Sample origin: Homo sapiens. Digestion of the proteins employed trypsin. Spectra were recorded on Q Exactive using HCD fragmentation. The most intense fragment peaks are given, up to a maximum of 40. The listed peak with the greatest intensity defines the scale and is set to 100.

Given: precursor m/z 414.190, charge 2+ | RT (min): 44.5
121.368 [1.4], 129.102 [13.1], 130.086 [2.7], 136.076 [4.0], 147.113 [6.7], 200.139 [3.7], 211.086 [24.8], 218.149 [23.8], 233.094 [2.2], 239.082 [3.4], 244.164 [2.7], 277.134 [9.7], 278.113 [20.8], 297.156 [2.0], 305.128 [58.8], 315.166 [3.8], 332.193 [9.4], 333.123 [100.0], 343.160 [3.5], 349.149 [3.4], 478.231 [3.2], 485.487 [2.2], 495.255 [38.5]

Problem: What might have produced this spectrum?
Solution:
1) AM[Oxidation]NYNAK (98%)

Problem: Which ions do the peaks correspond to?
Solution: 147.113 y1, 218.149 y2, 332.193 y3, 495.255 y4, 333.123 b3, 129.102 y1-H2O, 130.086 y1-NH3, 200.139 y2-H2O, 315.166 y3-NH3, 478.231 y4-NH3, 305.128 a3, 278.113 int NY, 349.149 int YNA, 136.076 Y immonium

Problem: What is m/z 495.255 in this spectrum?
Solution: m/z 495.255, ion y4, the last 4 residues (YNAK), charge 1+.

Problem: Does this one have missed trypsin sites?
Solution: Missed cleavages: none.

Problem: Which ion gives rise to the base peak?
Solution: The signal at m/z 333.123 is annotated b3: the first 3 residues (AMN), charge 1+.

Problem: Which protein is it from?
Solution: Cell cycle control protein 50A (TMEM30A, Q9NV96), residues 2 to 8.